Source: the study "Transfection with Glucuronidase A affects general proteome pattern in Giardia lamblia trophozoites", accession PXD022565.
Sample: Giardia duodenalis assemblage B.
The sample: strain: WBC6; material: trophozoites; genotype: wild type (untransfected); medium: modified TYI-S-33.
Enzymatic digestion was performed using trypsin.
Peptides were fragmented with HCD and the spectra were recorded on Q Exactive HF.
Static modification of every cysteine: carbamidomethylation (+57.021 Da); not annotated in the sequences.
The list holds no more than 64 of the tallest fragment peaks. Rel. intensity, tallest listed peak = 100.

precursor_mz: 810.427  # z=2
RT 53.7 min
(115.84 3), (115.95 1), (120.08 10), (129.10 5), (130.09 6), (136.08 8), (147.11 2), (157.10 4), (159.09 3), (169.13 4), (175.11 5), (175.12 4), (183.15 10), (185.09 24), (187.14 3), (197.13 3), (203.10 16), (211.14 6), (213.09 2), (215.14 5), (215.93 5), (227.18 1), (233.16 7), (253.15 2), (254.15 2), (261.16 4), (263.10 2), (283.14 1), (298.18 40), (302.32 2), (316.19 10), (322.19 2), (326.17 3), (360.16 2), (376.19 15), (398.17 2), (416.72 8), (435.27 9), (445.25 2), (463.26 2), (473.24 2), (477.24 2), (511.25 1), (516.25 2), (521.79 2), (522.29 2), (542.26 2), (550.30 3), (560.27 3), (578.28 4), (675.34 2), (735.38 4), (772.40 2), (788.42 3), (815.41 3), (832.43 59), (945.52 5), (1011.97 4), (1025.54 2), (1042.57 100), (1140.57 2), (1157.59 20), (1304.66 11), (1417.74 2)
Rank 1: TTLFDPLPGQDLFR - 99%
Molecular formula: C75H114N18O22
Monoisotopic mass: 1618.8355 Da
Matched intensity: 88%
Bonds covered: 11 of 13
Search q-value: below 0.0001
Residues the ladder does not order: G9-Q10
Ion assignments: y(9) 1042.57 | y(7) 832.43 | b(3)-H2O 298.18 | b(2)-H2O 185.09 | y(10) 1157.59 | b(2) 203.10 | internal LFD 376.19 | y(11) 1304.66 | imm. F 120.08 | internal PL-CO 183.15 | b(3) 316.19 | y(3) 435.27 | y(7)²⁺ 416.72 | internal LF-CO 233.16 | internal PL 211.14 | a(2) 175.11 | y(8) 945.52 | internal TL 215.14 | y(6) 735.38 | y(1) 175.12 | internal LF 261.16 | b(5) 578.28 | internal TL-H2O 197.13 | b(5)-H2O 560.27 | y(4) 550.30 | internal TL-CO 187.14 | y(7)-NH3 815.41 | b(7) 788.42 | internal DPL 326.17 | internal PGQD 398.17 | y(12) 1417.74 | internal FD 263.10 | y(2) 322.19 | y(9)²⁺ M+1 522.29 | b(4)-H2O 445.25 | y(9)-NH3 1025.54 | internal FDP 360.16 | internal DP 213.09 | internal TLFD 477.24 | y(9)²⁺ 521.79 | b(6) 675.34 | y(10)-NH3 1140.57 | b(4) 463.26 | internal PGQ 283.14 | internal PGQDL 511.25